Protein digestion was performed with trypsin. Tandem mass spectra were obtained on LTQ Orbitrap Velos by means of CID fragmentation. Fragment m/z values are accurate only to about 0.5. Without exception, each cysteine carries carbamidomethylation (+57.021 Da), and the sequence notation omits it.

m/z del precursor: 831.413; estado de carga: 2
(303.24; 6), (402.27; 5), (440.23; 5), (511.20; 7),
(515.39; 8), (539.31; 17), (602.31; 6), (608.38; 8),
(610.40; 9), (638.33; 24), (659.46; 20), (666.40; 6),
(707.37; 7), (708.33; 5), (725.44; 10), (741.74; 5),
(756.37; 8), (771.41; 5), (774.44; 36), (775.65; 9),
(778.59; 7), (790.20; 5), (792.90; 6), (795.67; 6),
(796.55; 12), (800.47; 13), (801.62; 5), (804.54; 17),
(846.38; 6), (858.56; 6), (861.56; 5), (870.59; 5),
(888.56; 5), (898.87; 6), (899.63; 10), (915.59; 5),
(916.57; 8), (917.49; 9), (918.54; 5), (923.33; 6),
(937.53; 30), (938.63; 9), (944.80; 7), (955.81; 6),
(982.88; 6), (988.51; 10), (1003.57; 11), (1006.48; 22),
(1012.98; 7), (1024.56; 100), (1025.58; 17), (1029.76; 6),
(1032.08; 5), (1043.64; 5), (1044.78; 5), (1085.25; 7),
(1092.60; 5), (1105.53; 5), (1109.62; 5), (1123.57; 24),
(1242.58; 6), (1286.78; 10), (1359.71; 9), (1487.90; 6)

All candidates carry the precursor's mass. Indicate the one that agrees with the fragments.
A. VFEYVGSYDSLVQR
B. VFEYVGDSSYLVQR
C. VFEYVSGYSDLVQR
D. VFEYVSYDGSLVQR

Answer: D
b and y ion matches: 13 for A, 11 for B, 15 for C and 18 for D.

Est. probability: 99%
Annotated peaks:
| m/z | ion |
|---|---|
| 303.24 | y2 |
| 402.27 | y3 |
| 515.39 | y4 |
| 539.31 | b4 |
| 602.31 | y5 |
| 610.40 | a5 |
| 638.33 | b5 |
| 659.46 | y6 |
| 707.37 | b6-H2O |
| 725.44 | b6 |
| 756.37 | y7-H2O |
| 774.44 | y7 |
| 870.59 | b7-H2O |
| 888.56 | b7 |
| 937.53 | y8 |
| 938.63 | y8 isotope |
| 1003.57 | b8 |
| 1006.48 | y9-H2O |
| 1024.56 | y9 |
| 1025.58 | y9 isotope |
| 1105.53 | y10-H2O |
| 1123.57 | y10 |
| 1242.58 | b11-H2O |
| 1286.78 | y11 |
| 1359.71 | b12 |
| 1487.90 | b13 |